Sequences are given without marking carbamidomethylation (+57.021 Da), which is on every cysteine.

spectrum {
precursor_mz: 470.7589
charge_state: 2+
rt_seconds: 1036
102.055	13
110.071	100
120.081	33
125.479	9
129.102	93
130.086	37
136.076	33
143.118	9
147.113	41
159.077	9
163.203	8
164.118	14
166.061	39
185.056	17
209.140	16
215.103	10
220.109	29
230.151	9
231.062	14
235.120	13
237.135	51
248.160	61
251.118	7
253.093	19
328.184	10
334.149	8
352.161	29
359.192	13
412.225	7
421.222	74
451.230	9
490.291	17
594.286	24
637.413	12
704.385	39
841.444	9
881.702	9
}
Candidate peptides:
- VHDVLETK	near certain
Monoisotopic mass: 939.5025 Da
Precursor mass error: +0.7 ppm
Share of listed intensity explained: 70%
Bond coverage: 6 of 7
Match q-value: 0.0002
Measured neutral mass: 939.503 Da
Matched peaks: 102.055 -> immonium E, 110.071 -> immonium H, 129.102 -> y1-H2O, 130.086 -> y1-NH3, 147.113 -> y1, 209.140 -> a2, 215.103 -> internal DV, 230.151 -> y2-H2O, 237.135 -> b2, 248.160 -> y2, 253.093 -> internal HD, 328.184 -> internal DVL, 334.149 -> b3-H2O, 352.161 -> b3, 359.192 -> y3-H2O, 412.225 -> y7-H2O²⁺, 421.222 -> y7²⁺, 451.230 -> b4, 490.291 -> y4, 704.385 -> y6, 841.444 -> y7

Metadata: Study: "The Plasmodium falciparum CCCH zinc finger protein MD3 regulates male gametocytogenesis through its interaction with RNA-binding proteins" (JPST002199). Sample details: organism: Plasmodium falciparum. Digestion protease: trypsin. Fragmentation type: HCD.